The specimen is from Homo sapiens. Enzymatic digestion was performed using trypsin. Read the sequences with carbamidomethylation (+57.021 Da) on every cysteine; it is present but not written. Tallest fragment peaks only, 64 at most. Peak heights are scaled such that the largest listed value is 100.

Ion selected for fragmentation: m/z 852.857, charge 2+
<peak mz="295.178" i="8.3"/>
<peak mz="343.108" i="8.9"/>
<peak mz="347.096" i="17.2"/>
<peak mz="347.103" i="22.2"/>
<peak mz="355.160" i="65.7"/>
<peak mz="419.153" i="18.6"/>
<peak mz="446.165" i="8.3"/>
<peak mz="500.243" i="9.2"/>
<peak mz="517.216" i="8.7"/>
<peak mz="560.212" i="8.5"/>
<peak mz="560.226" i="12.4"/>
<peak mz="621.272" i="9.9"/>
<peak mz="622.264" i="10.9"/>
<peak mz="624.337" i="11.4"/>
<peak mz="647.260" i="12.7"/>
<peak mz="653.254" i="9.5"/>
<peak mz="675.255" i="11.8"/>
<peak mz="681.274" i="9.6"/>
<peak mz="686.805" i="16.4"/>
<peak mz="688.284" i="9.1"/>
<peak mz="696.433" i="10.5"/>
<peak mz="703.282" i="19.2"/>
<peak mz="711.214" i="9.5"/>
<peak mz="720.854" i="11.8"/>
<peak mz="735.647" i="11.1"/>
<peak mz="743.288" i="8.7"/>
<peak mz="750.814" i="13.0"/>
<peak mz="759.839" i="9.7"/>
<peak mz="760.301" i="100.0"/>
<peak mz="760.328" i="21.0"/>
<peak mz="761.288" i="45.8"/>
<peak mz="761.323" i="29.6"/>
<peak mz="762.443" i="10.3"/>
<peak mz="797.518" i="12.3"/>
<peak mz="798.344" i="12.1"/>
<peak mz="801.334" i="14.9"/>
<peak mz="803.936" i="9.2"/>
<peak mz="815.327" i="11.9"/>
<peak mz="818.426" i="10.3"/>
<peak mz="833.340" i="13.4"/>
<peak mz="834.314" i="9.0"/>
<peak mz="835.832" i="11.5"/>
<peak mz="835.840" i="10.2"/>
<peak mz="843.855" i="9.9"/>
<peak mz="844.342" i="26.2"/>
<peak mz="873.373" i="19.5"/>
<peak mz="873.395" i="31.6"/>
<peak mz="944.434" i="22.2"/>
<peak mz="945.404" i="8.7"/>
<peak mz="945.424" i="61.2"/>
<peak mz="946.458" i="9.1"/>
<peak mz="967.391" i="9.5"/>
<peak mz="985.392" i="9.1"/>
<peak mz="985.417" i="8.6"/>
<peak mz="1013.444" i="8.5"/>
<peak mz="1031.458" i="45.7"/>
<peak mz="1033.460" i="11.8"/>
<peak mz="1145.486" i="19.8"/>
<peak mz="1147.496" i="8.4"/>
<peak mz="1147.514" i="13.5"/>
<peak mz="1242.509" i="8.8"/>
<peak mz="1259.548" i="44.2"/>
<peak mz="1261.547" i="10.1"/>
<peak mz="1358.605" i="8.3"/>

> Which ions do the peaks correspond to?
y3 = 517.216; y5 = 703.282; y6 = 760.301; y7 = 873.395; y8 = 944.434; y9 = 1031.458; y10 = 1145.486; y11 = 1259.548; y12 = 1358.605; b3 = 347.103; b4 = 446.165; b5 = 560.212; b7 = 761.288; b9 = 945.404; y9-H2O = 1013.444; y11-NH3 = 1242.509; y11-H2O^2 = 621.272; y13-H2O^2 = 750.814; b7-H2O = 743.288; b10-NH3 = 985.392; precursor-H2O^2 = 843.855; precursor-NH3^2 = 844.342

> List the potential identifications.
DACVNNSALGGEVY(+79.97)R
ID confidence: 0.99
Lower-ranked matches: none

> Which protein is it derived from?
Protein Spindly (SPDL1, Q96EA4), residues 465 to 479.

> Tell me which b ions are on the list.
b3, b4, b5, b7 and b9.